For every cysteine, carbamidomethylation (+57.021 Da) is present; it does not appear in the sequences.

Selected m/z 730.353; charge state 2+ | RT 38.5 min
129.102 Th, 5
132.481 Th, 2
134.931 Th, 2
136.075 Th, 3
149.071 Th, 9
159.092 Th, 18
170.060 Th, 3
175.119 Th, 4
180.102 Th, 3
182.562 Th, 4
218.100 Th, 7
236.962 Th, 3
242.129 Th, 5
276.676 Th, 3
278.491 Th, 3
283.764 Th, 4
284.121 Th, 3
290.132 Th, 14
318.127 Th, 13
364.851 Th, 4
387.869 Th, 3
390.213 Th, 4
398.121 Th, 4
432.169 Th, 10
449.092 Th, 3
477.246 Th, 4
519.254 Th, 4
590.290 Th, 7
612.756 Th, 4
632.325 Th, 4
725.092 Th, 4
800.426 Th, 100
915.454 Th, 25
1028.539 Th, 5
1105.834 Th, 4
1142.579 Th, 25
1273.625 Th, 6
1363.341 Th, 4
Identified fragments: 175.12 is y1+ +R, 390.21 is y3+ +QS, 519.25 is y4+ +E, 590.29 is y5+ +A, 800.43 is y7+ +PL, 915.45 is y8+ +D, 1028.54 is y9+ +I, 1142.58 is y10+ +N, 1273.63 is y11+ +M, 318.13 is b2+ +WM, 432.17 is b3+ +N, 290.13 is a2+, 159.09 is immonium W
Putative peptide: WMNIDPLAEQSR
Confidence: 99%
Mods: none
Elemental formula: C63H98N18O20S
Theoretical neutral mass: 1458.6925 Da
Matched intensity: 71%
Bonds covered: 9 of 11
Organism: Flavobacterium johnsoniae

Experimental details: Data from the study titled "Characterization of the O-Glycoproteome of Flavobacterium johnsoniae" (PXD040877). Source species: Flavobacterium johnsoniae UW101. Experimental condition: strain: UW101; extract: SDS-PAGE gel bands, trypsin digest. The sample was digested using trypsin. What were the spectra measured on? Orbitrap Fusion Lumos.